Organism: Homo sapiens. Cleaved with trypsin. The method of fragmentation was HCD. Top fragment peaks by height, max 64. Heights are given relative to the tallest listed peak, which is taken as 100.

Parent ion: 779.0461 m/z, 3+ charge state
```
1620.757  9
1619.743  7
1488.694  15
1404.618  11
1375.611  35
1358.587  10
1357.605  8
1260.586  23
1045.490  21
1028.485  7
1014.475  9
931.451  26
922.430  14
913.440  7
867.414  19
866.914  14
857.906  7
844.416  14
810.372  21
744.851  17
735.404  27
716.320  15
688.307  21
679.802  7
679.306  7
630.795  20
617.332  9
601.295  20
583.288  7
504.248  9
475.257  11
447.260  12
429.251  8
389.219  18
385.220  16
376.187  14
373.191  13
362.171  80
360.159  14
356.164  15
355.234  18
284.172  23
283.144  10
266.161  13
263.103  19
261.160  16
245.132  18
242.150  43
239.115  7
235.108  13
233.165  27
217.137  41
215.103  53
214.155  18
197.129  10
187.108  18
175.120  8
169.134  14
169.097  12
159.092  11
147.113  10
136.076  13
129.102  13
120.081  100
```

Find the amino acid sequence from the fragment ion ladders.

Since the precursor at m/z 779.0461 has charge 3+, its neutral mass is 2334.116 Da.

For the y series, read from the C-terminus and start from water plus a proton (19.018):
y1 147.113: +128.095 = K
y2 284.172: +137.059 = H
y3 385.220: +101.048 = T
y5 601.295: +216.075 = possibly D + T, or E + S
y6 716.320: +115.025 = D
y7 844.416: +128.096 = K
y8 931.451: +87.035 = S
y9 1045.490: +114.039 = N
y11 1260.586: +215.096 = possibly N + T, or Q + S
y12 1375.611: +115.025 = D
y13 1488.694: +113.083 = L/I
y14 1619.743: +131.049 = M
MH+ minus the last y ion: 715.38 = a gap, left open

b ladder as read from the N-terminus, with a proton (1.007) as the base:
b2 215.103: +214.096 = possibly D + V
b3 362.171: +147.068 = F
b4 475.257: +113.086 = L/I

Between the cleavages of b 475.257 and y 1619.743, by the precursor mass: 241.13 = possibly L/I + Q

From these steps alone: (214.096 Da)FL(241.13 Da)MLD(215.096 Da)NSKD(216.075 Da)THK. L is written for L/I.

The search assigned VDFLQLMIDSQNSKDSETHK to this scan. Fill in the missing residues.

VD weighs 214.095, for the gap of 214.096.
QL weighs 241.143, for the gap of 241.13.
SQ weighs 215.091, for the gap of 215.096.
SE weighs 216.075, for the gap of 216.075.
The peptide's calculated mass is 2334.116 Da.

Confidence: near certain
Fragment assignments:
| m/z | ion |
|---|---|
| 120.08 | imm. F |
| 129.10 | y1-H2O |
| 147.11 | y1 |
| 187.11 | a2 |
| 214.16 | internal LQ-CO |
| 215.10 | b2 |
| 217.14 | internal LM-CO |
| 233.17 | internal FL-CO |
| 235.11 | internal DF-CO |
| 239.12 | internal TH |
| 242.15 | internal LQ |
| 245.13 | internal LM |
| 261.16 | internal FL |
| 263.10 | internal DF |
| 266.16 | y2-H2O |
| 284.17 | y2 |
| 355.23 | internal LQL |
| 360.16 | internal MID |
| 362.17 | b3 |
| 373.19 | internal QLM |
| 376.19 | internal DFL |
| 385.22 | y3 |
| 389.22 | internal FLQ |
| 447.26 | a4 |
| 475.26 | b4 |
| 504.25 | internal DFLQ |
| 583.29 | y5-H2O |
| 601.30 | y5 |
| 630.80 | y11 2+ |
| 679.31 | y12-H2O 2+ |
| 679.80 | y12-NH3 2+ |
| 688.31 | y12 2+ |
| 716.32 | y6 |
| 744.85 | y13 2+ |
| 810.37 | y14 2+ |
| 844.42 | y7 |
| 857.91 | y15-H2O 2+ |
| 866.91 | y15 2+ |
| 867.41 | y15 2+ 13C |
| 913.44 | y8-H2O |
| 922.43 | y16-NH3 2+ |
| 931.45 | y8 |
| 1045.49 | y9 |
| 1260.59 | y11 |
| 1357.61 | y12-H2O |
| 1358.59 | y12-NH3 |
| 1375.61 | y12 |
| 1488.69 | y13 |
| 1619.74 | y14 |
| 1620.76 | y14 13C |